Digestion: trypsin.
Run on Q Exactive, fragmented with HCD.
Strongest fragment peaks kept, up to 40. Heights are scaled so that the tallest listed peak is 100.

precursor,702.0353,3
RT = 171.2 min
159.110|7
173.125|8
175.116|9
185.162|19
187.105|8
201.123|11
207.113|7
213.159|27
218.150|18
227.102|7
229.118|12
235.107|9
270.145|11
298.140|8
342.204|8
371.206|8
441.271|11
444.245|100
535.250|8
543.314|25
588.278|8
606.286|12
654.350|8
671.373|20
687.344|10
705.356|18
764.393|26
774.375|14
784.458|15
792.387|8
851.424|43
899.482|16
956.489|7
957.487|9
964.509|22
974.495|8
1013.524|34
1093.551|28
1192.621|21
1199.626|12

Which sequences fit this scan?
YATQAAVSISVNDLQVPEAK (0.99)

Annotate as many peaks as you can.
218.15 = y2, 444.25 = y4, 543.31 = y5, 671.37 = y6, 784.46 = y7, 899.48 = y8, 1013.52 = y9, 1199.63 = y11, 235.11 = b2, 535.25 = b5, 606.29 = b6, 705.36 = b7, 792.39 = b8, 201.12 = y2-NH3, 654.35 = y6-NH3, 588.28 = b6-H2O, 687.34 = b7-H2O, 774.38 = b8-H2O, 974.50 = b10-H2O, 207.11 = a2, 764.39 = a8, 227.10 = PE internal, 229.12 = DL internal, 298.14 = PEA internal

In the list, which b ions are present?
b2, b5, b6, b7 and b8.

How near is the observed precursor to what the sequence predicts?
A theoretical m/z of 702.0355 puts the error at -0.3 ppm.

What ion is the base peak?
The ion y4 gives the peak at m/z 444.245; it corresponds to the last 4 residues (PEAK), charge 1+.